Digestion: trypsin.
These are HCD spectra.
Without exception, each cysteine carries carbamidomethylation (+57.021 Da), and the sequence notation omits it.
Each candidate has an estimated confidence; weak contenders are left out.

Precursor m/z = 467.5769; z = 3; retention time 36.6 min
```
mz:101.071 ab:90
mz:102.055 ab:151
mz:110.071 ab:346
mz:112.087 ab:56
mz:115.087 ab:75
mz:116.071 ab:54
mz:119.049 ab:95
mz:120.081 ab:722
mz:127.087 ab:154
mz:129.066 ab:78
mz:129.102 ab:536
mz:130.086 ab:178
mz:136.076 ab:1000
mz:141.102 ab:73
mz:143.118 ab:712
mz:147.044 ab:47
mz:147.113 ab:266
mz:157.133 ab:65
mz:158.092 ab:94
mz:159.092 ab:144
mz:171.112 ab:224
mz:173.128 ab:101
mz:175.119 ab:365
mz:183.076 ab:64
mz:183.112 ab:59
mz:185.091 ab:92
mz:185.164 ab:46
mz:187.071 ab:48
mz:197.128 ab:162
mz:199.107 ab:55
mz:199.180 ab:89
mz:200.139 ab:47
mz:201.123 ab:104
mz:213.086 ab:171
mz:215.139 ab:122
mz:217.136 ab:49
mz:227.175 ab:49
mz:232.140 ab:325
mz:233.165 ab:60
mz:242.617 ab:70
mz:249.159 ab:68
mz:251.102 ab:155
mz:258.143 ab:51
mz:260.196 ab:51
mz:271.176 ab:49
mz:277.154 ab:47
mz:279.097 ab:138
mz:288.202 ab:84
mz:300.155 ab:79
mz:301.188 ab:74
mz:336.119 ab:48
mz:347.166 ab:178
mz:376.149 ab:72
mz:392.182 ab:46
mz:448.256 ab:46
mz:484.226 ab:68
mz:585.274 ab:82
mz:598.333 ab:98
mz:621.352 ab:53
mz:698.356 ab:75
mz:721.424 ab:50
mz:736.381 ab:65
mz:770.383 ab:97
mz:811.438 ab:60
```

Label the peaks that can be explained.
m/z 175.119: y1 +R
m/z 232.140: y2 +G
m/z 347.166: y3 +N(+0.98)
m/z 484.226: y4 +H
m/z 242.617: y4²⁺
m/z 585.274: y5 +T
m/z 698.356: y6 +L
m/z 811.438: y7 +L
m/z 199.107: b2 +TP
m/z 158.092: y1-NH3
m/z 171.112: a2
m/z 376.149: internal-PDY
m/z 392.182: internal-DYL
m/z 110.071: imm H
m/z 112.087: imm R-NH3
m/z 136.076: imm Y

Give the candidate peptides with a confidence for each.
1. TPDYLLLTHN(+0.98)GR	99%

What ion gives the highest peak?
That's imm Y at m/z 136.076, in other words the immonium ion of tyrosine.

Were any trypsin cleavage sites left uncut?
Missed cleavages: none.

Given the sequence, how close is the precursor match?
The m/z should be 467.5771 in theory, so the error is -0.5 ppm.